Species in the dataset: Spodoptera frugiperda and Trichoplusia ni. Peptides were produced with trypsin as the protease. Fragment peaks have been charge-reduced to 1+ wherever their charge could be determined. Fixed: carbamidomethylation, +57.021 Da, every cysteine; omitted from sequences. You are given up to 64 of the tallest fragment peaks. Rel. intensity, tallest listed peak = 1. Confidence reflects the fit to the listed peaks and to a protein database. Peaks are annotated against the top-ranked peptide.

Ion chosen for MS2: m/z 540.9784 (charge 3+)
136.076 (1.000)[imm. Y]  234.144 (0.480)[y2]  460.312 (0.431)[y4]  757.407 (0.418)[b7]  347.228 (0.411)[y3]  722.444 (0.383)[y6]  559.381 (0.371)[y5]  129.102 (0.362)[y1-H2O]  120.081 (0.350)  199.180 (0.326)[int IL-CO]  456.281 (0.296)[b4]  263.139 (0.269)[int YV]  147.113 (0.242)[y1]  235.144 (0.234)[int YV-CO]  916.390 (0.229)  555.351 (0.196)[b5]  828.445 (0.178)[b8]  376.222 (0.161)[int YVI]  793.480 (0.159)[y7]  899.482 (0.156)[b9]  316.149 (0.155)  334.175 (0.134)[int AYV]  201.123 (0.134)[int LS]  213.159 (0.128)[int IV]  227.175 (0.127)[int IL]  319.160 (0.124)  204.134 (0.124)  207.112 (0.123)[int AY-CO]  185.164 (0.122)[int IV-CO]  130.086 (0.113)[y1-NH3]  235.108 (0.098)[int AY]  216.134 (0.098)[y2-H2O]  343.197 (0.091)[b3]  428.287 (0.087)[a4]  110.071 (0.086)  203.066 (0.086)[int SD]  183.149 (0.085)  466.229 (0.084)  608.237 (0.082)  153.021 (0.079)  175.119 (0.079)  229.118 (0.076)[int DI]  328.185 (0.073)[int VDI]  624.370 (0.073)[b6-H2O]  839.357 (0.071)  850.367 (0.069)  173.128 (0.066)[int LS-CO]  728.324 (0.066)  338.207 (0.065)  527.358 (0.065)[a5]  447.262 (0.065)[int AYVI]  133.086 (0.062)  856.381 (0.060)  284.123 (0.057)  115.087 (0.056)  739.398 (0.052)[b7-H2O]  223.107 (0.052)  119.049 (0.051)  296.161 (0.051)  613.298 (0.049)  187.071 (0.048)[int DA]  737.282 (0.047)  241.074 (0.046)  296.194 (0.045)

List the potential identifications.
KVDIVSDAAYVILSK, almost certain, 99%

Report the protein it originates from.
Hydroxysteroid dehydrogenase-like protein 2 (LOC118264668, A0A2H1V6V2, Spodoptera frugiperda), residues 221 to 235 (not unique: other genes encoding it, 1).

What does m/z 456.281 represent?
That's b4 at m/z 456.281, in other words the first 4 residues (KVDI), charge 1+.